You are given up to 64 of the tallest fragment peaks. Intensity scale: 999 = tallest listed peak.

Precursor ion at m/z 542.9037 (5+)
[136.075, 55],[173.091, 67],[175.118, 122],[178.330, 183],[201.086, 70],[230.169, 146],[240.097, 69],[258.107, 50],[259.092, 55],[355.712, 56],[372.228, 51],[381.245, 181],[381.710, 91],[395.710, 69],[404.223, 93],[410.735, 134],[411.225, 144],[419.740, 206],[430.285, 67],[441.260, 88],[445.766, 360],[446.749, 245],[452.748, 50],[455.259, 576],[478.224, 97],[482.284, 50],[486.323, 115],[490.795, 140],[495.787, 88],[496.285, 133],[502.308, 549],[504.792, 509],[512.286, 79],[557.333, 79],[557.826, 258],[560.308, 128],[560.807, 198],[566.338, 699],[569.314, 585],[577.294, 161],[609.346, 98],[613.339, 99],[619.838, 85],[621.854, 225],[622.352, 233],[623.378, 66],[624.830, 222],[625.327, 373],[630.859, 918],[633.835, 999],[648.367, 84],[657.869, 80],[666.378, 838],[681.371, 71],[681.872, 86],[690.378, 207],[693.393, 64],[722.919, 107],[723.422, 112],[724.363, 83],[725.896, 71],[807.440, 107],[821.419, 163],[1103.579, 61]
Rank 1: QK[TMT6plex]HSQAVEELAEQLEQTK[TMT6plex]R
Assignment confidence: very strong
Molecular formula: C110[13C]8H198N32[15N]2O38
Precursor mass error: +0.2 ppm
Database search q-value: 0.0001
Protein: Myosin-9 (MYH9, P35579)
Residues: 1192-1210
Organism: Homo sapiens
Residues whose order the peaks leave open: Q1-K2, Q16-K18
Ion assignments: {"173.09": "internal-AE-28", "175.12": "y1", "201.09": "internal-AE", "230.17": "cleaved tag", "240.10": "internal-EQ-18", "258.11": "internal-EQ", "259.09": "internal-EE", "355.71": "b4^2", "381.25": "y4^2", "410.74": "b5-18^2", "411.23": "b5-17^2", "419.74": "b5^2", "445.77": "y5^2", "446.75": "b6-17^2", "455.26": "b6^2", "482.28": "y10^3", "486.32": "b2", "495.79": "b7-18^2", "496.29": "b7-17^2", "502.31": "y6^2", "504.79": "b7^2", "557.33": "y7-18^2", "557.83": "y7-17^2", "560.31": "b8-18^2", "560.81": "b8-17^2", "566.34": "y7^2", "569.31": "b8^2", "621.85": "y8-18^2", "622.35": "y8-18^2 isotope", "623.38": "b3", "624.83": "b9-18^2", "625.33": "b9-17^2", "630.86": "y8^2", "633.84": "b9^2", "657.87": "y9-17^2", "666.38": "y9^2", "681.37": "b10-18^2", "681.87": "b10-18^2 isotope", "690.38": "b10^2", "693.39": "b4-17", "722.92": "y10^2", "723.42": "y10^2 isotope", "725.90": "b11^2"}

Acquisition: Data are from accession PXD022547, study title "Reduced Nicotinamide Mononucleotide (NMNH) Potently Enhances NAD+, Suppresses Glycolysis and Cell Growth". Sample from Homo sapiens. The sample: material: cultured cells. The sample was digested using trypsin. The spectra come from Orbitrap Fusion Lumos, and fragmentation was by HCD.